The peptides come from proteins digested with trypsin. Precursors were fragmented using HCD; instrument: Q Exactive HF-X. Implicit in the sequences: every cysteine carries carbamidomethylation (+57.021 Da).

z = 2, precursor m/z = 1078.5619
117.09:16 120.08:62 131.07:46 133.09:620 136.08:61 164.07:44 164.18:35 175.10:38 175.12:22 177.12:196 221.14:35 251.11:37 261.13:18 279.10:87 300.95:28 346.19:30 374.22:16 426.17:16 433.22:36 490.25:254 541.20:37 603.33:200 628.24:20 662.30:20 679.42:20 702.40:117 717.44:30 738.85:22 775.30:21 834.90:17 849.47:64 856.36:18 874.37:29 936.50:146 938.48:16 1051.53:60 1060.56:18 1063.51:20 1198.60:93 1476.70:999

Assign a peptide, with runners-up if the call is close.
LNLNPKYDFDSFVIGSGNR (confident)

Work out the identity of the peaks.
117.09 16 ?
120.08 62 imm. F
131.07 46 ?
133.09 620 ?
136.08 61 imm. Y
164.07 44 ?
164.18 35 ?
175.10 38 ?
175.12 22 y1
177.12 196 ?
221.14 35 ?
251.11 37 internal-YD-28
261.13 18 ?
279.10 87 internal-YD
300.95 28 ?
346.19 30 y3
374.22 16 ?
426.17 16 internal-YDF
433.22 36 y4
490.25 254 y5
541.20 37 internal-YDFD
603.33 200 y6
628.24 20 ?
662.30 20 ?
679.42 20 ?
702.40 117 y7
717.44 30 ?
738.85 22 y13(2+)
775.30 21 ?
834.90 17 ?
849.47 64 y8
856.36 18 ?
874.37 29 ?
936.50 146 y9
938.48 16 ?
1051.53 60 y10
1060.56 18 ?
1063.51 20 ?
1198.60 93 y11
1476.70 999 y13

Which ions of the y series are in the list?
y1, y3, y4, y5, y6, y7, y8, y9, y10, y11 and y13.

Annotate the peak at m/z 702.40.
The peak at m/z 702.40 belongs to y7, i.e. the last 7 residues (VIGSGNR), charge 1+.

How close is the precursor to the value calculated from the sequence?
Using the theoretical m/z of 1078.5422, one obtains an error of +18.3 ppm.